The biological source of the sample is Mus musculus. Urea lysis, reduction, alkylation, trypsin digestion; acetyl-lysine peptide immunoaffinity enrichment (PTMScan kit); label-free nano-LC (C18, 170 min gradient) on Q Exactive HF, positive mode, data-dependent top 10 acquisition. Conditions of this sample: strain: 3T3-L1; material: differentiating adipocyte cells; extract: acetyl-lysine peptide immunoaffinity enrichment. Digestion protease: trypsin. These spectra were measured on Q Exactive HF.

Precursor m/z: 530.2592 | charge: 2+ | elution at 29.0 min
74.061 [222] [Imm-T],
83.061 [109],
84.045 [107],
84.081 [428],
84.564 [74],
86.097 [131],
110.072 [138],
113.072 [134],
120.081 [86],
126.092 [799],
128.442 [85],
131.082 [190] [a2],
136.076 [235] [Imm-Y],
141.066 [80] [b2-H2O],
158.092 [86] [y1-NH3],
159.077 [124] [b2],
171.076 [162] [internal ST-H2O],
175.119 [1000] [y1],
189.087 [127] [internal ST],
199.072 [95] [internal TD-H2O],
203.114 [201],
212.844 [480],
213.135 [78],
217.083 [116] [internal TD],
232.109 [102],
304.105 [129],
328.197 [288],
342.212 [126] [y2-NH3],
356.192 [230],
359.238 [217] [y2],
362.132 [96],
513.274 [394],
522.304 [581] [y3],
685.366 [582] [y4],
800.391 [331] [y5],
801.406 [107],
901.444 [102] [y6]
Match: ASTDYYK[+56.0262]R
Estimated confidence: 90%
Modifications: propionylation on K7
Molecular formula: C47H70N12O16
Calculated monoisotopic mass: 1058.5033 Da
Precursor mass error: +0.5 ppm
Matched intensity: 51%
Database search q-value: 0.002
Protein: Pyruvate dehydrogenase E1 component subunit alpha, somatic form, mitochondrial (Pdha1, P35486)
Location: 238-245
Taxon: Mus musculus
Precursor neutral mass: 1058.504 Da